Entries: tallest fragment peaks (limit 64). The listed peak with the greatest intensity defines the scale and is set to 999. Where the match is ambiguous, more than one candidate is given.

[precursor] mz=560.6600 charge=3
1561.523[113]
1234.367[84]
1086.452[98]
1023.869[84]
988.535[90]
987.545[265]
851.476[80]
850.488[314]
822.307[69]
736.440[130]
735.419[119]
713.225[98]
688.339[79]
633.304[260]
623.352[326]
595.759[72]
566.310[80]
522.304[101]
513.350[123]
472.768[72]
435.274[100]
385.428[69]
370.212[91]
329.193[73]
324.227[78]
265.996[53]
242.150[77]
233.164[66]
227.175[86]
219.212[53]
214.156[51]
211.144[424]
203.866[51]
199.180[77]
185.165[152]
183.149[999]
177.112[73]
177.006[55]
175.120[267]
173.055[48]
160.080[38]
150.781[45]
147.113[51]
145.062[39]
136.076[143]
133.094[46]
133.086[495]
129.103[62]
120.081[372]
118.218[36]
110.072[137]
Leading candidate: PLLQQIHNITSFIR
Probability correct: 0.99
Runners-up: n/a
Formula: C77H126N22O20
Theoretical neutral mass: 1678.9519 Da
Precursor error: +3.7 ppm
Cleavages seen: 9 of 13
Protein: Rabenosyn-5 (RBSN, Q9H1K0)
Organism: Homo sapiens
Measured neutral mass: 1678.958 Da
Stretches of unproven order: P1-L2, Q4-I6, F12-I13
Ion assignments:
183.149 → a(2)
211.144 → b(2)
120.081 → Imm-F
623.352 → y(5)
850.488 → y(7)
175.120 → y(1)
987.545 → y(8)
110.072 → Imm-H
736.440 → y(6)
735.419 → y(12)^2
522.304 → y(4)
435.274 → y(3)
370.212 → internal LQQ
227.175 → internal LL
324.227 → b(3)
242.150 → internal LQ
199.180 → internal LL-28
472.768 → b(8)^2
214.156 → internal LQ-28

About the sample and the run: In terms of species, the sample is from Homo sapiens. Fragmentation was done with HCD.